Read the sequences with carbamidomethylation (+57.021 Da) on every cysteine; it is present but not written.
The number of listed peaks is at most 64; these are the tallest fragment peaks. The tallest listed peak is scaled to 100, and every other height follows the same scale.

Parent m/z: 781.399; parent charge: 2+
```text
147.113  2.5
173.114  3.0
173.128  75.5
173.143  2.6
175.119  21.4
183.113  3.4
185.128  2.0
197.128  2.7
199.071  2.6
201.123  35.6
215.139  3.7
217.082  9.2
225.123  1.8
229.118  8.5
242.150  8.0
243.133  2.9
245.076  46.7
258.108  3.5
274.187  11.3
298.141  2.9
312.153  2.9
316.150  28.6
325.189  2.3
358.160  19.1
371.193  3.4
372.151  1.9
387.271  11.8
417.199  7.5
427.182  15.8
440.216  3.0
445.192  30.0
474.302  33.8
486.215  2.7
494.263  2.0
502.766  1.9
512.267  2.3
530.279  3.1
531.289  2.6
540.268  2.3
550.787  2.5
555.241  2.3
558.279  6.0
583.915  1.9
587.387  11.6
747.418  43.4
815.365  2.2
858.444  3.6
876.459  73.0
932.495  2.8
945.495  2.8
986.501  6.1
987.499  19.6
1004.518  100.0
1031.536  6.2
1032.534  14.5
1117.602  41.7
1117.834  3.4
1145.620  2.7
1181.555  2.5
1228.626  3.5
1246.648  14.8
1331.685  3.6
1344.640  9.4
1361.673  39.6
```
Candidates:
  SIDELQECISLVR | firm
Formula: C65H112N18O24S | Theoretical neutral mass: 1560.7818 Da | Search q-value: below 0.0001 | Protein: Nucleotide-binding protein Bd0338 (Bd0338, Q6MQW5) | Protein positions: 134-146 | Protein's organism: Bdellovibrio bacteriovorus | Precursor neutral mass: 1560.783 Da | Residues whose order the peaks leave open: S1-I2
Marked peaks:
  173.13 a2
  175.12 y1
  183.11 b2-H2O
  201.12 b2
  215.14 EL-CO internal
  217.08 DE-CO internal
  225.12 EL-H2O internal
  229.12 ID internal
  242.15 LQ internal
  243.13 EL internal
  245.08 DE internal
  258.11 QE internal
  274.19 y2
  298.14 b3-H2O
  316.15 b3
  358.16 IDE internal
  371.19 ELQ internal
  387.27 y3
  417.20 a4
  427.18 b4-H2O
  445.19 b4
  474.30 y4
  486.22 DELQ internal
  502.77 y8++
  530.28 a5
  540.27 b5-H2O
  550.79 y9-NH3++
  558.28 b5
  587.39 y5
  747.42 y6
  858.44 y7-H2O
  876.46 y7
  986.50 y8-H2O
  987.50 y8-NH3
  1004.52 y8
  1117.60 y9
  1228.63 y10-H2O
  1246.65 y10
  1344.64 y11-NH3
  1361.67 y11

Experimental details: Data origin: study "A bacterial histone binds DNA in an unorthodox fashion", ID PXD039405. Experimental condition: organism: Bdellovibrio bacteriovorus; material: cells; extract: whole cell extract; method: Q Exactive, HCD, 120 min gradient. The protein sample was treated with trypsin for digestion. Fragmentation method: HCD.